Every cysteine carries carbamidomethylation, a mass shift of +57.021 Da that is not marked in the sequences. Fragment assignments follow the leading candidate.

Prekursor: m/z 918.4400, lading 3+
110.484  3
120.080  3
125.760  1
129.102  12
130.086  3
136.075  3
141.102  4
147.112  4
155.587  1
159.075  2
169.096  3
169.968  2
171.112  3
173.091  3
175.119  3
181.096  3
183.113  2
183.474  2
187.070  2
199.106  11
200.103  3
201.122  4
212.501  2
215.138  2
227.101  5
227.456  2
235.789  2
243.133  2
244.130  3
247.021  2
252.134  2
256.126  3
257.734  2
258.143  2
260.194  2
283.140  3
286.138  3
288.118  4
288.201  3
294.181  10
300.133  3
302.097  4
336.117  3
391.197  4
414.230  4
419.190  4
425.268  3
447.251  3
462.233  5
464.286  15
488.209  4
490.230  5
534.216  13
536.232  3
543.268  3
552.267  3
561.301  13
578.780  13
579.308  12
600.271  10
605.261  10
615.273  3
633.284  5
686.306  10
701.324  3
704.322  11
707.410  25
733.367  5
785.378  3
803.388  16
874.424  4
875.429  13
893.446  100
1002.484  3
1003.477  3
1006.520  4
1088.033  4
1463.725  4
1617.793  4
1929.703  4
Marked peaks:
* 147.112 = y1+
* 294.181 = y2+
* 464.286 = y4+
* 579.308 = y5+
* 707.410 = y6+
* 447.251 = y7++
* 561.301 = y9++
* 1463.725 = y13+
* 169.096 = b2+
* 490.230 = b5+
* 605.261 = b6+
* 704.322 = b7+
* 803.388 = b8+
* 874.424 = b9+
* 1002.484 = b10+
* 129.102 = y1-H2O+
* 130.086 = y1-NH3+
* 252.134 = b3-H2O+
* 686.306 = b7-H2O+
* 785.378 = b8-H2O+
* 141.102 = a2+
* 462.233 = a5+
* 256.126 = int(PTG)
* 286.138 = int(VDA)
* 288.118 = int(TAD)
* 302.097 = int(DAD)
* 336.117 = int(GYD)
* 414.230 = int(KDGL)
* 419.190 = int(PTGY)
* 534.216 = int(PTGYD)
* 633.284 = int(PTGYDV)
* 120.080 = imm(F)
* 136.075 = imm(Y)
* 875.429 = b9+ iso1
Proposed peptide: APTGYDVVAQTADGVDADLWKDGLFK with an M+1 precursor
ID confidence: 50%
Competing matches: APTGYDVVAQ(deam)TADGVDADLWKDGLFK (confidence 35%)
Either deamidation, or the instrument picked a heavier isotope.
Protein's organism: Homo sapiens
Neutral mass: 2752.298 Da (M+1 peak)

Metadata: Sample origin: Homo sapiens. Digestion protease: trypsin. Peptides were fragmented with HCD.